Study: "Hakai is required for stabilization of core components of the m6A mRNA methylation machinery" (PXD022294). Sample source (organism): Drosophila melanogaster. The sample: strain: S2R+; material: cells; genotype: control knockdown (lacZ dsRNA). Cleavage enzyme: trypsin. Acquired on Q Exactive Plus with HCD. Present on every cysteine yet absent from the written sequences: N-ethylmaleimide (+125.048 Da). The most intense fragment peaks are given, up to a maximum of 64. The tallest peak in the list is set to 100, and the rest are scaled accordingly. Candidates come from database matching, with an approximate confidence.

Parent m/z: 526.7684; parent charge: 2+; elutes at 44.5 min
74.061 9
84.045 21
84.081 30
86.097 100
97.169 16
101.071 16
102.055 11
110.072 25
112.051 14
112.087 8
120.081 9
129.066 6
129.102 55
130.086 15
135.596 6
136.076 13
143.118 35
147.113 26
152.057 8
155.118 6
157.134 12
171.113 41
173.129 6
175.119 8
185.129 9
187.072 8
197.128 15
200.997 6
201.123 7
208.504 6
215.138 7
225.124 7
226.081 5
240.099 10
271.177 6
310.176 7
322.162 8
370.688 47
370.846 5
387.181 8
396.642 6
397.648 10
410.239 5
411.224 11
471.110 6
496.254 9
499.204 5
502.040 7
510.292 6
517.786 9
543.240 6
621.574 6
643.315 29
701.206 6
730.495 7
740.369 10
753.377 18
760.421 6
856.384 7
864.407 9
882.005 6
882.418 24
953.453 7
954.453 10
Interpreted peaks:
- y1 +K, 147.113
- y2 +Y, 310.176
- y3 +T, 411.224
- y4 +V, 510.292
- y7 +GGE, 753.377
- y8 +E, 882.418
- y9 +A, 953.453
- b2 +VA, 171.113
- b6, 543.240
- y1-H2O, 129.102
- y1-NH3, 130.086
- y8-H2O, 864.407
- a2, 143.118
- immonium T, 74.061
- immonium E-H2O, 84.045
- immonium K-NH3, 84.081
- immonium E, 102.055
- immonium Y, 136.076
Ranked matches:
1. VAEGGEVTYK - secure
Mass error: +3.5 ppm
Share of listed intensity explained: 39%
Cleavages seen: 7 of 9
Observed mass: 1051.522 Da
Order not shown by the fragments: G4-E6